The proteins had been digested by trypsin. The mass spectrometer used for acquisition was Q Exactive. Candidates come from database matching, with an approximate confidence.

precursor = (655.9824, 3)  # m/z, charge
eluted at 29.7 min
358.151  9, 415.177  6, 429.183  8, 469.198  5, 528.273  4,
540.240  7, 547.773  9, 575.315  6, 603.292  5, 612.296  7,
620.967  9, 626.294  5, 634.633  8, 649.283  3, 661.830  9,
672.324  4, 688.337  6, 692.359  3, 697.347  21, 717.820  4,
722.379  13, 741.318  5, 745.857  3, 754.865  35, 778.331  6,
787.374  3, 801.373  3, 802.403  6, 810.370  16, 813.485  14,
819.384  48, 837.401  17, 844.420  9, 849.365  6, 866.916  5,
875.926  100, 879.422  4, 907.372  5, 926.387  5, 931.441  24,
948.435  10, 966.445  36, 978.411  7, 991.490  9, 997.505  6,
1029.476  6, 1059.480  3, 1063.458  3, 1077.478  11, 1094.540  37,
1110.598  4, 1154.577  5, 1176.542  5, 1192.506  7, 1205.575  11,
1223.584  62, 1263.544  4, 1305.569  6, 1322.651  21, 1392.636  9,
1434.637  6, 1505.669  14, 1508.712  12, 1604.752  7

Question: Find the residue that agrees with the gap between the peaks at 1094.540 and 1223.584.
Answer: The gap comes to 129.044. The residue that fits is glutamate (E), residue mass 129.043.

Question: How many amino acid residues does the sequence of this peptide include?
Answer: Its length is 17 residues.

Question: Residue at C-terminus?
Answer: K, that is, lysine.

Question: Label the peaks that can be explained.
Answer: [(547.773, "y9^2"), (603.292, "y10-H2O^2"), (612.296, "y10^2"), (661.830, "y11^2"), (688.337, "y12-H2O^2"), (697.347, "y12^2"), (722.379, "y6"), (745.857, "y13-H2O^2"), (754.865, "y13^2"), (819.384, "y14^2"), (837.401, "y7"), (866.916, "y15-H2O^2"), (875.926, "y15^2"), (931.441, "y16-NH3^2"), (948.435, "y8-H2O"), (966.445, "y8"), (1094.540, "y9"), (1205.575, "y10-H2O"), (1223.584, "y10"), (1322.651, "y11"), (1508.712, "y13")]

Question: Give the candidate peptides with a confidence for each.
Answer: SQLEDAVEKEDFEEAVK
Conf.: very high, 99%